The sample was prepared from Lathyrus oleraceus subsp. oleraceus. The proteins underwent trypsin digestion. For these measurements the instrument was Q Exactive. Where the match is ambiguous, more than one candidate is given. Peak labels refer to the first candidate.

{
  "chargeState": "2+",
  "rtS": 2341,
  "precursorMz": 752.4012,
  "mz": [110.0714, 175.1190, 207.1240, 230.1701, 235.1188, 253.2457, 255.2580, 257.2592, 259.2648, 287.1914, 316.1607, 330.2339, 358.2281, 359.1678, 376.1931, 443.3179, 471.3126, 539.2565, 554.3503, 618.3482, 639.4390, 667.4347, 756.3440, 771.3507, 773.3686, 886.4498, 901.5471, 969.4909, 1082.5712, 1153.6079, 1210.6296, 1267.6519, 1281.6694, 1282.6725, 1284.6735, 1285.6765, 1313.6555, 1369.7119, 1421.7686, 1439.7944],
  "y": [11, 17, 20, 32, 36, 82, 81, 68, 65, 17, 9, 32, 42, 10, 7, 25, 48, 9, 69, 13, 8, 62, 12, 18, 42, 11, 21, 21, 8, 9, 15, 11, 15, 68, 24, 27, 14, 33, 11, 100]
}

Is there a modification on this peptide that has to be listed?
Yes. On the peptide: a TMT 6/10/11-plex tag on the N-terminus and oxidation on M4.

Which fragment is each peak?
175.1190 -> y1 +R; 376.1931 -> y3 +NS; 539.2565 -> y4 +Y; 773.3686 -> y6 +PH; 886.4498 -> y7 +L; 287.1914 -> b1 +[+229.1629]-G; 358.2281 -> b2 +A; 471.3126 -> b3 +L; 618.3482 -> b4 +M[+15.9949]; 359.1678 -> y3-NH3; 756.3440 -> y6-NH3; 969.4909 -> y8-CH4SO; 1082.5712 -> y9-CH4SO; 1153.6079 -> y10-CH4SO; 554.3503 -> b4-CH4SO; 667.4347 -> b5-CH4SO; 901.5471 -> b7-CH4SO; 330.2339 -> a2; 443.3179 -> a3; 110.0714 -> imm(H); 230.1701 -> cleaved tag

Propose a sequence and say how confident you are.
#1 [+229.1629]-GALM[+15.9949]LPHYNSR, firm